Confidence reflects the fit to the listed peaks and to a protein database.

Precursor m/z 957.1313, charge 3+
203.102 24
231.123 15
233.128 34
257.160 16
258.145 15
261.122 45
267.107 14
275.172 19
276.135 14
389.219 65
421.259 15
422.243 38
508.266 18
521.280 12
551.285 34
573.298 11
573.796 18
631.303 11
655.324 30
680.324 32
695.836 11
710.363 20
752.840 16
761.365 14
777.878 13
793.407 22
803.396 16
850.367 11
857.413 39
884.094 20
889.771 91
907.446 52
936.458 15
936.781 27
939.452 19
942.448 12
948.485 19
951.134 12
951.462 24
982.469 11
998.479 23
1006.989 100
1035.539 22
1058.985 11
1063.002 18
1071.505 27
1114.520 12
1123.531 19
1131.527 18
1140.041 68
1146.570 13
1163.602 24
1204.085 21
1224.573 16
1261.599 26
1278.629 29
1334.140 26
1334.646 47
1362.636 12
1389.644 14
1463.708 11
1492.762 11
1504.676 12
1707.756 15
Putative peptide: TTPYKHEPFTNFQDQKNIEEFQK
Reliability: 99%
PTMs: none | Mass error: +0.1 ppm | Explained intensity: 70%
Fragment annotation: 1006.989 (y_16++); 1140.041 (y_18++); 389.219 (int PYK); 907.446 (y_7); 1334.646 (y_21++ M+1); 261.122 (int PY); 857.413 (b_7); 422.243 (y_3); 233.128 (int PY-CO); 551.285 (y_4); 680.324 (y_5); 1278.629 (y_10); 1071.505 (y_17++); 1334.140 (y_21++); 1261.599 (y_10-NH3); 951.462 (p-NH3+++); 1163.602 (y_9); 203.102 (b_2); 998.479 (y_16-NH3++); 1035.539 (y_8); 793.407 (y_6); 1204.085 (y_19++); 710.363 (b_6-H2O); 275.172 (y_2); 1063.002 (y_17-NH3++); 573.796 (y_9-NH3++); 1131.527 (y_18-NH3++); 257.160 (y_2-H2O); 1224.573 (b_20++); 258.145 (y_2-NH3); 936.458 (b_8-H2O); 267.107 (int HE); 276.135 (int FQ); 1389.644 (y_11-NH3); 1146.570 (y_9-NH3); 951.134 (p-H2O+++); 1463.708 (b_12); 573.298 (b_5-H2O); 631.303 (y_10-NH3++)

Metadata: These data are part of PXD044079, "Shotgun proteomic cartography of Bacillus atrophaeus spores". The biological material was derived from Bacillus atrophaeus ATCC 9372. Conditions of this sample: strain: ATCC 9372; material: spores; extract: SDS-PAGE single band, trypsin digest. Digestion of the proteins employed trypsin. Data were collected on Q Exactive HF.